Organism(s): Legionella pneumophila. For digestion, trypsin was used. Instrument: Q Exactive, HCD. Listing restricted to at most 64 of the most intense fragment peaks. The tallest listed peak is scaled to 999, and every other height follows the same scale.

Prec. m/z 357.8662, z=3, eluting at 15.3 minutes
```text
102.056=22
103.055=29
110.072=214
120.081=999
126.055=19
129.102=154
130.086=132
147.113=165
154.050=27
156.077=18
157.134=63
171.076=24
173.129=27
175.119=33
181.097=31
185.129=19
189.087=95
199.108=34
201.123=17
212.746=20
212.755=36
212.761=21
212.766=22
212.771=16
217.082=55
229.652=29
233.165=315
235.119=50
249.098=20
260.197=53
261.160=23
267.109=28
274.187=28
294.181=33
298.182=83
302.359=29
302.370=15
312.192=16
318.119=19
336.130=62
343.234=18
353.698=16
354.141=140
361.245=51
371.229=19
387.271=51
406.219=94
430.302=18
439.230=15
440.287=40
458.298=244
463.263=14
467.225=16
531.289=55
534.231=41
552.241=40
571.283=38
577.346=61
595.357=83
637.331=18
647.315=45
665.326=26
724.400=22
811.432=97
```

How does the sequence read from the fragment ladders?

A neutral mass of 1070.577 Da follows from the precursor at m/z 357.8662 with charge 3+.

The y series is read from the C-terminus and starts from water plus a proton (19.018):
y1 147.113: +128.095 = K
y2 260.197: +113.084 = L/I
y3 361.245: +101.048 = T
y4 458.298: +97.053 = P
y5 595.357: +137.059 = H
y6 724.400: +129.043 = E
y7 811.432: +87.032 = S
The last y ion falls 260.15 short of MH+, which corresponds to maybe F + L/I; order not shown

These steps get as far as [260.15 Da]SEHPTLK, leaving the gaps open. Any L could be I.

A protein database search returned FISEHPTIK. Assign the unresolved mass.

FI weighs 260.152, for the gap of 260.15.
The peptide's calculated mass is 1070.576 Da.

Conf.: high, 99%
Marked peaks:
y1+ +K	147.113
y2+ +I	260.197
y3+ +T	361.245
y4+ +P	458.298
y4++	229.652
y5+ +H	595.357
y5++	298.182
y6+ +E	724.400
y7+ +S	811.432
y7++	406.219
b2+ +FI	261.160
y1-H2O+	129.102
y1-NH3+	130.086
y3-H2O+	343.234
y4-H2O+	440.287
y5-H2O+	577.346
y6-H2O++	353.698
a2+	233.165
int IS-CO	173.129
int PT-H2O	181.097
int SE-CO	189.087
int PT	199.108
int IS	201.123
int SE	217.082
int HP	235.119
int EH-H2O	249.098
int EH	267.109
int PTI-H2O	294.181
int PTI	312.192
int SEH-H2O	336.130
int SEH	354.141
int ISEH	467.225
immonium E	102.056
immonium H	110.072
immonium F	120.081